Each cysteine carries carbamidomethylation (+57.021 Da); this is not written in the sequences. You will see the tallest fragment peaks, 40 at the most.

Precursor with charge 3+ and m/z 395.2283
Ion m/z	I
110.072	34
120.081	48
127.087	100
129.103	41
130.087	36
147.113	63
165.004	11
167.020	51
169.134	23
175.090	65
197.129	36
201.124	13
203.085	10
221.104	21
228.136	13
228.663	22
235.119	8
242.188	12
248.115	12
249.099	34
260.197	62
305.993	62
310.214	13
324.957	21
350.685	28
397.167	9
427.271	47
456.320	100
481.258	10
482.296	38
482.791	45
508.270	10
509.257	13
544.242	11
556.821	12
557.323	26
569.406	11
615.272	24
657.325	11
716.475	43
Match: AMQHFLPVLK [high]
Modifications: none | Calculated mass: 1182.6583 Da | Mass error: +4.0 ppm | Intensity explained: 61% | Bonds covered: 8 of 9 | Protein's organism: Homo sapiens | Precursor neutral mass: 1182.663 Da | Order not shown by the fragments: P7-V8
Peak annotations: 110.072 [imm H], 120.081 [imm F], 129.103 [y1-H2O], 130.087 [y1-NH3], 147.113 [y1], 169.134 [int. PV-CO], 175.090 [a2], 197.129 [int. PV], 203.085 [b2], 228.663 [y4++], 242.188 [y2-H2O], 260.197 [y2], 310.214 [int. LPV], 397.167 [int. MQH], 427.271 [y7++], 456.320 [y4], 482.791 [y8-NH3++], 556.821 [y9++], 569.406 [y5], 615.272 [b5], 716.475 [y6]

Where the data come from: Biological source: Homo sapiens. Fragmentation used: HCD.